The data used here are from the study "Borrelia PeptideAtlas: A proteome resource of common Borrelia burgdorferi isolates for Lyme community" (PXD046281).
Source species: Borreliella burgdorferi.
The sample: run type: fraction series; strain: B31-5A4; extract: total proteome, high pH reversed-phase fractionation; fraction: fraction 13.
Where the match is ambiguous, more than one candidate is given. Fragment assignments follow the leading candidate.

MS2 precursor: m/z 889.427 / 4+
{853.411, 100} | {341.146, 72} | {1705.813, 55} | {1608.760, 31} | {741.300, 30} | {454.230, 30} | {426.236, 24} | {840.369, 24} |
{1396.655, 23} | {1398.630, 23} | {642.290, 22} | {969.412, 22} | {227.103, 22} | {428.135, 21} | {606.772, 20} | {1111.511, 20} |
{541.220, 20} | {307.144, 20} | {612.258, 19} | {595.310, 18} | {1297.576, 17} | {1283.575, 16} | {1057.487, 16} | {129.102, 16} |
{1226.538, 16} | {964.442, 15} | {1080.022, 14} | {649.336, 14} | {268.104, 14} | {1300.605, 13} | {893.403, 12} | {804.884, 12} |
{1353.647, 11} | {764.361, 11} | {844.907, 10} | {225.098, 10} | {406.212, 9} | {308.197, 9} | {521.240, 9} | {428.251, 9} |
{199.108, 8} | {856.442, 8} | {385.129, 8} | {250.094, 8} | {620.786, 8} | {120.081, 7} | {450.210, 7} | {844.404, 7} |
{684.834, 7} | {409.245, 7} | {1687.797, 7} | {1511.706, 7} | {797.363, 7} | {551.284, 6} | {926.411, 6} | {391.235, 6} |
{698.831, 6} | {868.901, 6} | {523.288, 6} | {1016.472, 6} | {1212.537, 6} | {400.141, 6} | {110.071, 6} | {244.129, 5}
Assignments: 307.144 [y2 +C(+57.02)K]; 406.212 [y3 +V]; 521.240 [y4 +D]; 649.336 [y5 +K]; 764.361 [y6 +D]; 893.403 [y7 +E]; 964.442 [y8 +A]; 1111.511 [y9 +F]; 1226.538 [y10 +D]; 1297.576 [y11 +A]; 1398.630 [y12 +T]; 1511.706 [y13 +L]; 1608.760 [y14 +P]; 804.884 [y14++]; 1705.813 [y15 +P]; 853.411 [y15++]; 1080.022 [y19++]; 129.102 [y1-H2O]; 1687.797 [y15-H2O]; 844.404 [y15-H2O++]; 199.108 [internal PE-CO]; 227.103 [internal PE]; 244.129 [internal KD]; 308.197 [internal LPP]; 341.146 [internal PEN]; 409.245 [internal PPLT]; 428.251 [internal KDAI]; 454.230 [internal IPEN]; 551.284 [internal PENLP]; 595.310 [internal PPLTAD]; 110.071 [immonium H]; 120.081 [immonium F]; 844.907 [y15-H2O++ iso1]
Likeliest peptide: (+42.01)-SHC(+57.02)IAEVEKDAIPENLPPLTADFAEDKDVC(+57.02)K with an M+1 precursor
P(correct): 80%
Not ruled out: SHC(+57.02)IAEVEK(+42.01)DAIPEN(+0.98)LPPLTADFAEDKDVC(+57.02)K - 10%
Precursor neutral mass: 3553.679 Da (M+1 peak)